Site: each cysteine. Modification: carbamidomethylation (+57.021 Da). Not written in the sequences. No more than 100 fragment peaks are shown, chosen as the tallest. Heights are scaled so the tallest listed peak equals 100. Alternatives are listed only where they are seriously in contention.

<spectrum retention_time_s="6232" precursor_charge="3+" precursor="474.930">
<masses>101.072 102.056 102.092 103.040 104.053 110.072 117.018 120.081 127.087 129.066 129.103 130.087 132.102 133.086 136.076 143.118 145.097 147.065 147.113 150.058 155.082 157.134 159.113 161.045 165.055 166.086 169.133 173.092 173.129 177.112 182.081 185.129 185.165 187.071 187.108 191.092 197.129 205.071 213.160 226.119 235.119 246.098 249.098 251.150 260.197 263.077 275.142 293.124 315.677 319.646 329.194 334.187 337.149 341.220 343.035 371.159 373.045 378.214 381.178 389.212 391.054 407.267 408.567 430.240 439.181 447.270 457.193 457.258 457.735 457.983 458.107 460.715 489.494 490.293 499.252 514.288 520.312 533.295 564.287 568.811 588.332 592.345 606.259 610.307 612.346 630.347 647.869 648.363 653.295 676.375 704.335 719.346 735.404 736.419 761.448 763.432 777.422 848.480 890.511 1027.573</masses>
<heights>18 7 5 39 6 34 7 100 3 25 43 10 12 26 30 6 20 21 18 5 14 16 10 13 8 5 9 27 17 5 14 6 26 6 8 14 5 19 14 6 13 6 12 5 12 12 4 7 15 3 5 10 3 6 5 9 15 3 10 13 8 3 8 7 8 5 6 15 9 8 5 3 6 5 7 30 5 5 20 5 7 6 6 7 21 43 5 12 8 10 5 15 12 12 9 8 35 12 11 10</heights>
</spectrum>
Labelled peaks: 147.113 y1, 260.197 y2, 407.267 y3, 592.345 y5, 777.422 y7, 389.212 y7(2+), 890.511 y8, 1027.573 y9, 514.288 y9(2+), 612.346 y11(2+), 408.567 y11(3+), 647.869 y12(2+), 676.375 y13(2+), 129.066 b2, 129.103 y1-18, 130.087 y1-17, 378.214 b5-18, 101.072 a2, 226.119 int(GAP), 334.187 int(PVH), 447.270 int(PVHL), 110.072 immonium H, 120.081 immonium F
Sequences that fit: {"AGAPVHLGQGQFLK": "90%"}
Chemical formula: C65H103N19O17 | Monoisotopic mass: 1421.7779 Da | Backbone bonds with an ion: 10 of 13 | Source protein: Nestin (NES, P48681) | Taxon: Homo sapiens | Precursor neutral mass: 1421.768 Da | Residues the ladder does not order: P4-V5, G8-Q9, G10-Q11

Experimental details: Organism(s): Homo sapiens. Experimental condition: material: glioblastoma cell line cells. Precursor fragmentation: HCD.